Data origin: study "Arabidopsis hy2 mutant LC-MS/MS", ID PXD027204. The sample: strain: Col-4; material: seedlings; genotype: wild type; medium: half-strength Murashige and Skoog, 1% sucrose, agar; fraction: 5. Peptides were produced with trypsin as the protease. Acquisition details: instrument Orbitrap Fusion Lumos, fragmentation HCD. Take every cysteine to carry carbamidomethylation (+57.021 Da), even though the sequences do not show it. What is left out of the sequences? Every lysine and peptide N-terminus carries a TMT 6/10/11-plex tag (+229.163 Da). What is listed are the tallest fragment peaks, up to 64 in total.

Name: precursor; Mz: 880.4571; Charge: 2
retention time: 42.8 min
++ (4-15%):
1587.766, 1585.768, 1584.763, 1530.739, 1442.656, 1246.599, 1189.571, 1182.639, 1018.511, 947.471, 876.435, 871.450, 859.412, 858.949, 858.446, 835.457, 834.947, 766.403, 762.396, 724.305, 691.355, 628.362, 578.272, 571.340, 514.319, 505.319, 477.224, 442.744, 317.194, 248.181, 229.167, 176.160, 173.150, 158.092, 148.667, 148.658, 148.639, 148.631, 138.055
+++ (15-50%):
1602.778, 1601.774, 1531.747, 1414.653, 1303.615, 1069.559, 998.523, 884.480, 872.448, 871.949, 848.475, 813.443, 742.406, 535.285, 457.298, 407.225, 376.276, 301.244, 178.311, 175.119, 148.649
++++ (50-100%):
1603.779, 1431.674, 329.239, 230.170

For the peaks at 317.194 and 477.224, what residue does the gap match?
The difference is 160.030, which corresponds to cysteine (C) with carbamidomethylation, residue mass 160.031.

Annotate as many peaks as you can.
y1 +R 175.119 | y3 +AA 317.194 | y4 +C 477.224 | y5 +T 578.272 | y6 +L 691.355 | y7 +A 762.396 | y8 +N 876.435 | y9 +A 947.471 | y10 +A 1018.511 | y12 +GN 1189.571 | y13 +G 1246.599 | y14 +G 1303.615 | y15 +Q 1431.674 | b1 +V 329.239 | b2 +Q 457.298 | b3 +G 514.319 | b4 +G 571.340 | b5 +G 628.362 | b6 +N 742.406 | b7 +A 813.443 | b8 +A 884.480 | b9 +N 998.523 | b10 +A 1069.559 | b11 +L 1182.639 | y1-NH3 158.092 | y8-NH3 859.412 | y15-NH3 1414.653 | a1 301.244 | parent-H2O++ 871.450 | parent-NH3++ 871.949 | intact tag 230.170 | parent-NH3++ M+1 872.448

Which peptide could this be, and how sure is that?
1) VQGGGNAANALTCAAR	0.99

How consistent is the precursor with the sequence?
We calculate m/z 880.4572, so the error is -0.1 ppm.

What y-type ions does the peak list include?
y1, y3, y4, y5, y6, y7, y8, y9, y10, y12, y13, y14 and y15.